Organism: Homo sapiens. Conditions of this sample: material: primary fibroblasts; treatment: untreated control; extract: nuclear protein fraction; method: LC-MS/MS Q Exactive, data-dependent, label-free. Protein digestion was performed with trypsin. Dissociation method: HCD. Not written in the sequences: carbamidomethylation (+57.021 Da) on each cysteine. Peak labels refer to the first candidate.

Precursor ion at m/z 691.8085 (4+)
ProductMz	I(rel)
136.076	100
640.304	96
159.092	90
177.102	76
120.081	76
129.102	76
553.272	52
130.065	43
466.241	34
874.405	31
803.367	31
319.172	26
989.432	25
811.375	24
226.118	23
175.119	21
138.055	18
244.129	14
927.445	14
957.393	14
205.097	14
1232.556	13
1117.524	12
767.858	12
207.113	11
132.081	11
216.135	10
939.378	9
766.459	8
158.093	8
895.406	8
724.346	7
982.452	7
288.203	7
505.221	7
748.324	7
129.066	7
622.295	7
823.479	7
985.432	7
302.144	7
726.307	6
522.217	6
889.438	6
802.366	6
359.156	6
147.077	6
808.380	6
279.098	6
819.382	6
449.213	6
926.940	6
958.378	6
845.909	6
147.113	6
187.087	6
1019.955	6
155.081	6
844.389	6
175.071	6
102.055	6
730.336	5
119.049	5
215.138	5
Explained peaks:
120.081,imm F
136.076,imm Y
147.077,SS-CO internal
158.093,y1-NH3
159.092,imm W
175.071,SS internal
175.119,y1
177.102,a2
187.087,b2-H2O
205.097,b2
216.135,SK internal
244.129,DK internal
279.098,YD internal
302.144,y3-NH3
319.172,y3
359.156,DKD internal
449.213,y4-NH3
466.241,y4
522.217,YDKD internal
553.272,y5
640.304,y6
724.346,y13++
726.307,b6
767.858,y14++
802.366,y15-H2O++
803.367,y7
811.375,y15++
874.405,y8
895.406,y16-H2O++
939.378,b9-H2O
957.393,b9
989.432,y9
1019.955,y19++
1117.524,y10
1232.556,y11
Candidate: GFYDKDSSGWSSSKDKDAYSSFGSR
Estimated confidence: secure, 99%
Elemental formula: C120H170N32O44; Precursor mass error: +0.0 ppm; Intensity explained: 72%; Protein match: ATP-dependent RNA helicase DDX3X (DDX3X, O00571); Location: 51-75; Neutral mass: 2763.205 Da; Residues whose order the peaks leave open: G1-F2, Y3-D6, S7-G9, S13-K14, G23-S24